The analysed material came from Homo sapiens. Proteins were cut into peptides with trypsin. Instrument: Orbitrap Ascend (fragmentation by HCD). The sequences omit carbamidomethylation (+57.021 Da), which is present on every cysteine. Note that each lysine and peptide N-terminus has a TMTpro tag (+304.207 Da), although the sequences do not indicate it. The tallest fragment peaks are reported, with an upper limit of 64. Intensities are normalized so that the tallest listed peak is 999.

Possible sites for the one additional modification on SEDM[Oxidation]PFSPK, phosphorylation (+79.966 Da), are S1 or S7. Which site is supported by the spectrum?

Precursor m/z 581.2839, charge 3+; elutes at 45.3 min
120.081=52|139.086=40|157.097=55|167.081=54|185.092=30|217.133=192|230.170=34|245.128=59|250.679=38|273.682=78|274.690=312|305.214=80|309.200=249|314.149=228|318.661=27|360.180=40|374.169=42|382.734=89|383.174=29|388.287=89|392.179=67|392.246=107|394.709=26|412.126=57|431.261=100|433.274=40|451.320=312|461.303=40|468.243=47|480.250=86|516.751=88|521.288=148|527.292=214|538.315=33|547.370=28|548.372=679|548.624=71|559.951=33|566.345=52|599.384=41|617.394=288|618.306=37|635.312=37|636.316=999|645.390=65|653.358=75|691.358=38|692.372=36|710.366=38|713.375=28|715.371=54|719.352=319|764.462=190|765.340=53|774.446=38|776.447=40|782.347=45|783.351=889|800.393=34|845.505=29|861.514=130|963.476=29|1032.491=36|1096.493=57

b(2) at 521.288, b(3) at 636.316 and b(4) at 783.351 will fit S7 but will not fit S1. The residue carrying it is S7: SEDM[Oxidation]PFS[Phospho]PK.

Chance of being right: 99%
Interpreted peaks:
imm(F) 120.08
int. PF-CO 217.13
int. PF 245.13
y(2)^2+ 274.69
tag ion 305.21
y(3)-H3PO4^2+ 309.20
y(4)-H3PO4^2+ 382.73
b(1) 392.25
int. PFS[Phospho] 412.13
y(5)-H3PO4^2+ 431.26
y(1) 451.32
y(5)^2+ 480.25
b(2) 521.29
y(2) 548.37
prec-H3PO4^3+ 548.62
prec-CH4SO^3+ 559.95
y(3)-H3PO4 617.39
b(3)-H2O 618.31
b(3) 636.32
y(3) 715.37
b(4)-CH4SO 719.35
y(4)-H3PO4 764.46
b(4)-H2O 765.34
b(4) 783.35
y(5)-H3PO4 861.51
b(6)-CH4SO 963.48
b(7)-H3PO4 1096.49